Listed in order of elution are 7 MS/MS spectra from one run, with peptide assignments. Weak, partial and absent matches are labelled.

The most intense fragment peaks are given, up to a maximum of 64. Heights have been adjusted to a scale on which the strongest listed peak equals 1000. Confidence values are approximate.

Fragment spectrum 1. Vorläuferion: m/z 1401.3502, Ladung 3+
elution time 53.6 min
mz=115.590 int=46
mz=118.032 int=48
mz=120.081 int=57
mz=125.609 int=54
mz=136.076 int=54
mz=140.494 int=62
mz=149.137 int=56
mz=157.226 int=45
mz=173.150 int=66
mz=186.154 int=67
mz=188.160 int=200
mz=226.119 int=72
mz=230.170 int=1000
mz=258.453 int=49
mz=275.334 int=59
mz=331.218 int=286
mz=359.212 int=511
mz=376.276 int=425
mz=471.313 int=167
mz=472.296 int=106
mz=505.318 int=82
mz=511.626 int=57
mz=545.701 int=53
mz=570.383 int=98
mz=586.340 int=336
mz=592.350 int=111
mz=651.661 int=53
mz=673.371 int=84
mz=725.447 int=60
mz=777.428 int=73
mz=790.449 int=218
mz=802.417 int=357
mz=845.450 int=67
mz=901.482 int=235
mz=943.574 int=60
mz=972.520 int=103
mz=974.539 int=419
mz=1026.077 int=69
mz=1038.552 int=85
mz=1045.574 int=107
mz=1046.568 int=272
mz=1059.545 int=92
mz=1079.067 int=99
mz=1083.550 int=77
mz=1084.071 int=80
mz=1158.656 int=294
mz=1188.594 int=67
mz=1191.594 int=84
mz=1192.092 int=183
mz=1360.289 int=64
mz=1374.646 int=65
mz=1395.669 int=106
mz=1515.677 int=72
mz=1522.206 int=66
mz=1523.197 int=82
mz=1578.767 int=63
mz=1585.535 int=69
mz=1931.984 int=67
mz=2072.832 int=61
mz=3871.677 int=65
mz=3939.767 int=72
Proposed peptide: [+229.1629]-ELNSEVASETESTVDSEFSRPQFEDLAPSPTSEK[+229.1629] isolated at M+1 [0.55]; alternatively [+229.1629]-ELNSEVASETESTVDSEFSRPQ[+0.9840]FEDLAPSPTSEK[+229.1629] [0.35]
Annotated peaks under the best match: imm. F = 120.081 | PQ internal = 226.119 | intact tag = 230.170 | a1+ = 331.218 | b1+ = 359.212 | y1+ = 376.276 | b2+ = 472.296 | y2+ = 505.318 | b3+ = 586.340 | y3+ = 592.350 | b4+ = 673.371 | y5+ = 790.449 | b5+ = 802.417 | b6+ = 901.482 | b7+ = 972.520 | y7+ = 974.539 | y8+ = 1045.574 | y8+ M+1 = 1046.568 | b8+ = 1059.545 | y9+ = 1158.656 | b9+ = 1188.594 | b25++ = 1522.206

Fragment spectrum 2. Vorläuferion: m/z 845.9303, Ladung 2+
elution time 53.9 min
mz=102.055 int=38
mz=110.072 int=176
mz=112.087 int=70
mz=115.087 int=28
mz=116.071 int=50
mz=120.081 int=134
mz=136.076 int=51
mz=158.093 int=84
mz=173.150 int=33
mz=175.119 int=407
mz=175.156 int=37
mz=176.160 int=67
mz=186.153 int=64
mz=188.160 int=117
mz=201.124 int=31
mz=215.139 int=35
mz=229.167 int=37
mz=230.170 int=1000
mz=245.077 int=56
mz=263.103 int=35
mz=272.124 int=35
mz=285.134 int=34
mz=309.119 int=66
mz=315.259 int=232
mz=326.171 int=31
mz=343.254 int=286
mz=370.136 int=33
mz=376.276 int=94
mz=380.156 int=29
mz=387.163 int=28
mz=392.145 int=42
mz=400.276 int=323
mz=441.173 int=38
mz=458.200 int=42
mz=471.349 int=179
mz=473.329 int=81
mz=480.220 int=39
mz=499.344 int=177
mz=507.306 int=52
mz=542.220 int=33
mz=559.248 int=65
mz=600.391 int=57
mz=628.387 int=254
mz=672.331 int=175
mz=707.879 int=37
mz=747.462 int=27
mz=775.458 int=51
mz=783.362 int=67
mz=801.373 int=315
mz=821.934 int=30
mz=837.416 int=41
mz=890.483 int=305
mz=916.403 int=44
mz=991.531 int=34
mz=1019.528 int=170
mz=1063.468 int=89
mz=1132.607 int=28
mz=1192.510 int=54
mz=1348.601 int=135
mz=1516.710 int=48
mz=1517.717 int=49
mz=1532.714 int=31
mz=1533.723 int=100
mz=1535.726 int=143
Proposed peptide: [+229.1629]-LGVEFDEITAD[-18.0106]DR [0.45]; alternatively [+229.1629]-LGVEFDEITADD[-18.0106]R [0.45]
Annotated peaks under the best match: imm. E = 102.055 | imm. R-NH3 = 112.087 | imm. F = 120.081 | y1-NH3+ = 158.093 | y1+ = 175.119 | IT internal = 215.139 | intact tag = 230.170 | DE internal = 245.077 | FD internal = 263.103 | a1+ = 315.259 | b1+ = 343.254 | y3-NH3+ = 370.136 | y3+ = 387.163 | EFD internal = 392.145 | b2+ = 400.276 | y4-NH3+ = 441.173 | y4+ = 458.200 | a3+ = 471.349 | b3+ = 499.344 | y5-NH3+ = 542.220 | y5+ = 559.248 | a4+ = 600.391 | b4+ = 628.387 | y6+ = 672.331 | a5+ = 747.462 | b5+ = 775.458 | y7-H2O+ = 783.362 | y7+ = 801.373 | parent-NH3++ = 837.416 | b6+ = 890.483 | y8+ = 916.403 | a7+ = 991.531 | b7+ = 1019.528 | y9+ = 1063.468 | b8+ = 1132.607 | y10+ = 1192.510 | y12+ = 1348.601

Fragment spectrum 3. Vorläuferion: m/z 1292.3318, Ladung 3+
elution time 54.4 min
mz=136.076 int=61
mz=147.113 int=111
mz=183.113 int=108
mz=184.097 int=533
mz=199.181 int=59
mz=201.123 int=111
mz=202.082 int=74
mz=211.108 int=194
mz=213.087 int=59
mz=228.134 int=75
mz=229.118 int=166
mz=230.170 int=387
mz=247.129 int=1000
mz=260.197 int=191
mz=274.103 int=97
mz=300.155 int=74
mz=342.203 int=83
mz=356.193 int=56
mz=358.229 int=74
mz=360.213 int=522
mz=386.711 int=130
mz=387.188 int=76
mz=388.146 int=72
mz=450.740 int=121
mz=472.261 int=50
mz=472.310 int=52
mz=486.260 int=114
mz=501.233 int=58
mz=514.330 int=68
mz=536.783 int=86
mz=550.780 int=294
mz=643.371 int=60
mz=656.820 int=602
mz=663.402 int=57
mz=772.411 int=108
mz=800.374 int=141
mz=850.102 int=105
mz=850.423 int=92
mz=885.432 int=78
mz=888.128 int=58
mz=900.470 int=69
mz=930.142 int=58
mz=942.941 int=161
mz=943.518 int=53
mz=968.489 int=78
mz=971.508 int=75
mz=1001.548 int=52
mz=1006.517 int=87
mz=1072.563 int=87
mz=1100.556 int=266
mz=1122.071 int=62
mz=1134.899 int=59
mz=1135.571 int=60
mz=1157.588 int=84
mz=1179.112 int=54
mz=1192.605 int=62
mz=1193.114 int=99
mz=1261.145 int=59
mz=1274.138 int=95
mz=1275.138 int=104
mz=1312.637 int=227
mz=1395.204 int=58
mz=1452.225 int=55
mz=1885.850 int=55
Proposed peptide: [+229.1629]-QREEQAEADGTESADK[+229.1629]AAYLM[+15.9949]GVSSGDLLK[+229.1629] isolated at M+2 [0.60]
Annotated peaks: imm. Y = 136.076 | intact tag = 230.170 | b1+ = 358.229 | b4++ = 386.711 | b5++ = 450.740 | b6++ = 486.260 | b2+ = 514.330 | b7++ = 550.780 | b3+ = 643.371 | b4+ = 772.411 | b5+ = 900.470 | a6+ = 943.518 | b6+ = 971.508 | a7+ = 1072.563 | b7+ = 1100.556

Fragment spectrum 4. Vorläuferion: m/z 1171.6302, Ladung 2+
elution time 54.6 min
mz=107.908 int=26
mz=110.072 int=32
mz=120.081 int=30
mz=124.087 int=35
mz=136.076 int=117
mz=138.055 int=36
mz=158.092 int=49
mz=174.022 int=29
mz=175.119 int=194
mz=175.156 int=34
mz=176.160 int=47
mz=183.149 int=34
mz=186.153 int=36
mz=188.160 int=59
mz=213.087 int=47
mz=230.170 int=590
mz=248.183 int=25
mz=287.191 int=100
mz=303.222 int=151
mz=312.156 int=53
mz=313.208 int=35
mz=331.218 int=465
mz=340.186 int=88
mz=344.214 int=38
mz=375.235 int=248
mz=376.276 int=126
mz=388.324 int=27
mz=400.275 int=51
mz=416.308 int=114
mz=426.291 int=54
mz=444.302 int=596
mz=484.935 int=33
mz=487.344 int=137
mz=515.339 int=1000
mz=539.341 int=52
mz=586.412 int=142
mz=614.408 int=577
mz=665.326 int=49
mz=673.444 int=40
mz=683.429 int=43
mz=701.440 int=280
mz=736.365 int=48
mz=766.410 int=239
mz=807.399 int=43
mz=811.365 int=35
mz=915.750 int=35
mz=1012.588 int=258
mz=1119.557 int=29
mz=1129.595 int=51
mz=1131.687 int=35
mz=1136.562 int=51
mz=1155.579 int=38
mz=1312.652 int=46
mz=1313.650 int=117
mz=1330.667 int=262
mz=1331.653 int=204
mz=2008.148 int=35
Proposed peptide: [+229.1629]-TLAVSPVDPPGTPDYIDVTR [0.99]
Molecular formula: C102[13C]4H169N24[15N]O34 | Order not shown by the fragments: P6-D8, G11-D14, Y15-D17, V18-T19
Annotated peaks: imm. Y = 136.076 | y1-NH3+ = 158.092 | y1+ = 175.119 | DP internal = 213.087 | intact tag = 230.170 | a1+ = 303.222 | PVD internal = 312.156 | b1+ = 331.218 | y3+ = 375.235 | a2+ = 416.308 | b2-H2O+ = 426.291 | b2+ = 444.302 | a3+ = 487.344 | b3+ = 515.339 | a4+ = 586.412 | b4+ = 614.408 | a5+ = 673.444 | b5-H2O+ = 683.429 | b5+ = 701.440 | y6+ = 766.410 | b8+ = 1012.588 | y10+ = 1136.562 | y12-H2O+ = 1312.652 | y12-NH3+ = 1313.650 | y12+ = 1330.667

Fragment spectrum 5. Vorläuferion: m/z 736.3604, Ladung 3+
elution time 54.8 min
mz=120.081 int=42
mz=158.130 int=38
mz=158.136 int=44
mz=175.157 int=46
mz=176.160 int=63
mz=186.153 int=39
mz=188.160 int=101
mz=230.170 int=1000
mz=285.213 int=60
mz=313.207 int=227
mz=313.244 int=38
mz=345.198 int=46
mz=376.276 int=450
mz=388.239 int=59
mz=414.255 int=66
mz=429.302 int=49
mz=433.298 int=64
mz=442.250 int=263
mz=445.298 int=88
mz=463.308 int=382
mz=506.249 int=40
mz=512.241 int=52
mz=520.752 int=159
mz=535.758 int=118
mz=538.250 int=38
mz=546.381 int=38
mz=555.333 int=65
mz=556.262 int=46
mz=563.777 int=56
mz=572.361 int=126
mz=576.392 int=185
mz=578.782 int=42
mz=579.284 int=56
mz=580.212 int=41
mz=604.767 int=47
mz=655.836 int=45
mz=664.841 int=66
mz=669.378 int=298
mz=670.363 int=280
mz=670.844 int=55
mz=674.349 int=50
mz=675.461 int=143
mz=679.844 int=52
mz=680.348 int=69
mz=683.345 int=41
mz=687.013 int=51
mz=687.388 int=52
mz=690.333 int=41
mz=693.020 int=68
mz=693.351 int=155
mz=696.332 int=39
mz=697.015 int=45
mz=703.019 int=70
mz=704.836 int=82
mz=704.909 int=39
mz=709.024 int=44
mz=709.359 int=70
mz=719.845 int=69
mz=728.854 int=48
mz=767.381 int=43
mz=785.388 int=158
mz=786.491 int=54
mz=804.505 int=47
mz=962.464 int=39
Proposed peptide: [+229.1629]-M[+15.9949]EIDDLASNMEVISK[+229.1629] and a calcium ion in place of two protons (+37.947 Da), position not fixed by the fragments [0.90]
Annotated peaks: intact tag = 230.170 | y1+ = 376.276 | b2-CH4SO+ = 442.250 | y2-H2O+ = 445.298 | y2+ = 463.308 | b2+ = 506.249 | y7-NH3++ = 535.758 | b3-CH4SO+ = 555.333 | y3+ = 576.392 | y8-H2O++ = 578.782 | y8-H2O++ M+1 = 579.284 | b4-CH4SO+ = 670.363 | y10-H2O++ = 670.844 | y4+ = 675.461 | y10++ = 679.844 | y10++ M+1 = 680.348 | y11-NH3++ = 728.854 | b5-CH4SO+ = 785.388 | b6+ = 962.464

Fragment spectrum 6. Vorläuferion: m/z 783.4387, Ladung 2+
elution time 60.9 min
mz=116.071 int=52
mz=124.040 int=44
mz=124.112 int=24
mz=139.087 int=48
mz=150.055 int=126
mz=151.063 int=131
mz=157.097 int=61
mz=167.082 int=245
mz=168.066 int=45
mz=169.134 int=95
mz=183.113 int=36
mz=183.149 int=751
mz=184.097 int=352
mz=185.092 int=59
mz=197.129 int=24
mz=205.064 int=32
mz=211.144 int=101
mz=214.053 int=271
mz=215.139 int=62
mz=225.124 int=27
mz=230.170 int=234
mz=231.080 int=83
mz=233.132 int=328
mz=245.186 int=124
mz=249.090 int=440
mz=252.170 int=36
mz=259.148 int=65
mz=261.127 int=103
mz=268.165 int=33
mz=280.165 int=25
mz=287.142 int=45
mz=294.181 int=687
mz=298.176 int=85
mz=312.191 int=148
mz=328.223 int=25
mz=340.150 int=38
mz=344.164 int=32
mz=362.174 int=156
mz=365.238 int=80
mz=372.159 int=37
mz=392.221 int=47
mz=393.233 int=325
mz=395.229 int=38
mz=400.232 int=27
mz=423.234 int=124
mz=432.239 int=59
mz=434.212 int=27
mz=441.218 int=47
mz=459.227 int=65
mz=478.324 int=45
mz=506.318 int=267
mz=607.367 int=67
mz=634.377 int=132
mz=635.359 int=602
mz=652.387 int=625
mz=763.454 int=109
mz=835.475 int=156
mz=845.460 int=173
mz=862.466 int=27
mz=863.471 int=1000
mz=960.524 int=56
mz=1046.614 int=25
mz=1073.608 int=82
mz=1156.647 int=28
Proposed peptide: [+229.1629]-YLEK[+100.0160]PITM[+15.9949]LL [0.90]
Molecular formula: C70[13C]4H121N12[15N]O21S | Order not shown by the fragments: none
Annotated peaks: intact tag = 230.170 | y2+ = 245.186 | PIT-H2O internal = 294.181 | PIT internal = 312.191 | y3-CH4SO+ = 328.223 | ITM[+15.9949]-H2O internal = 344.164 | ITM[+15.9949] internal = 362.174 | a1+ = 365.238 | y3+ = 392.221 | b1+ = 393.233 | PITM[+15.9949] internal = 459.227 | a2+ = 478.324 | b2+ = 506.318 | a3+ = 607.367 | b3+ = 635.359 | a4+ = 835.475 | b4-H2O+ = 845.460 | b4+ = 863.471 | b5+ = 960.524 | b6+ = 1073.608 | b7-H2O+ = 1156.647

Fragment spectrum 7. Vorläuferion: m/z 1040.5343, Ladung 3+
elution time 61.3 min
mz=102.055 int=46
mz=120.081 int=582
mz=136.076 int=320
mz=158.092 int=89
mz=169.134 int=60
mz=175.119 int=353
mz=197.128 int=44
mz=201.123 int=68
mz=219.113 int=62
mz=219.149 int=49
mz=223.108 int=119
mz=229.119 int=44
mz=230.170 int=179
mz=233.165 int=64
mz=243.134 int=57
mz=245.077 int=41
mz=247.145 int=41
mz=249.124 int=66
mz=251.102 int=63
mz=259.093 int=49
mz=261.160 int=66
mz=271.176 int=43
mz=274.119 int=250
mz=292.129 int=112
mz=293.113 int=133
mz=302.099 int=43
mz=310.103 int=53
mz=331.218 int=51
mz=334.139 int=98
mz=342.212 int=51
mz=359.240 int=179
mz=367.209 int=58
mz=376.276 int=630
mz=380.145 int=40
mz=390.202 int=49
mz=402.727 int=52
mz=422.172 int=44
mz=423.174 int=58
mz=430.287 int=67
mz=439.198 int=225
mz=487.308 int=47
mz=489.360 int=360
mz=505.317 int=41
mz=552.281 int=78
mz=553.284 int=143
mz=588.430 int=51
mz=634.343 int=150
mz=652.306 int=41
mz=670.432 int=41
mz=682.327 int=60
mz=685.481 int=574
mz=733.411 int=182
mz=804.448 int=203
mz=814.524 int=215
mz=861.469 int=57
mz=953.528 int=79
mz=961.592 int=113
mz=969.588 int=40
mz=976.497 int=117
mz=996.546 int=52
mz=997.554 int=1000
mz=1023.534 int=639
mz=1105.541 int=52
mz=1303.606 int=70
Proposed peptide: no reliable match

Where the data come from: Taxonomy: Mus musculus. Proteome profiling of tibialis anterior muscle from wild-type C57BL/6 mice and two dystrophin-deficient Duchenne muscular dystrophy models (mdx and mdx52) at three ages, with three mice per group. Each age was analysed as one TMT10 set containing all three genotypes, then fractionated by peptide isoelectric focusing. Protein digestion was performed with trypsin. Acquisition details: instrument Q Exactive, fragmentation HCD.